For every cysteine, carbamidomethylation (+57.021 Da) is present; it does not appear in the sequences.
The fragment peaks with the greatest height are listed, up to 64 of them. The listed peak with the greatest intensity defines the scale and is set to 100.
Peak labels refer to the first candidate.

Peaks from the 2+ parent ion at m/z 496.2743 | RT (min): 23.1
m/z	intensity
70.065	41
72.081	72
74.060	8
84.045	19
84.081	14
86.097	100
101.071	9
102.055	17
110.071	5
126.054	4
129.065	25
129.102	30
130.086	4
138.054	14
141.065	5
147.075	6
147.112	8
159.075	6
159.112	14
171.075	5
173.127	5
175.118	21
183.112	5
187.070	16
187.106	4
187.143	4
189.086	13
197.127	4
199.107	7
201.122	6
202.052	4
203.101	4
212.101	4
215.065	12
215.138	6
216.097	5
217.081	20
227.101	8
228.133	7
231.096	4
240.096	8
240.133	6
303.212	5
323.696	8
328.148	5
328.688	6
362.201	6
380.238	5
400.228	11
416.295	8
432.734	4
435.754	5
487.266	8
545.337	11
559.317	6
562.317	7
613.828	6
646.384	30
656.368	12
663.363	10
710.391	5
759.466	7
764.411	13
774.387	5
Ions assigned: 86.10: imm(L/I), 72.08: imm(V), 129.10: y1-H2O, 129.07: b2, 84.08: imm(K-NH3), 764.41: y7, 663.36: y6, 101.07: a2, 74.06: imm(T), 487.27: precursor-H2O^2, 147.11: y1, 562.32: y5, 228.13: b3, 362.20: y3, 130.09: y1-NH3
Candidates, best first: {"AGVTTSINTK": 0.99}
PTMs: none | Monoisotopic mass: 990.5346 Da | Backbone bonds with an ion: 6 of 9 | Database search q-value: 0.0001 | Protein: Nuclear pore complex protein Nup98-Nup96 (NUP98, A0A671V005) | Location: 179-188 | Taxon: Sparus aurata | Stretches of unproven order: A1-G2, S6-I7, N8-T9

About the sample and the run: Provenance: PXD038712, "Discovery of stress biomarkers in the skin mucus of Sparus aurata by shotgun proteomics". Species of origin: Sparus aurata. Sample conditions: material: skin mucus; treatment: hypoxia. Cleaved with trypsin. The mass spectrometer was Q Exactive.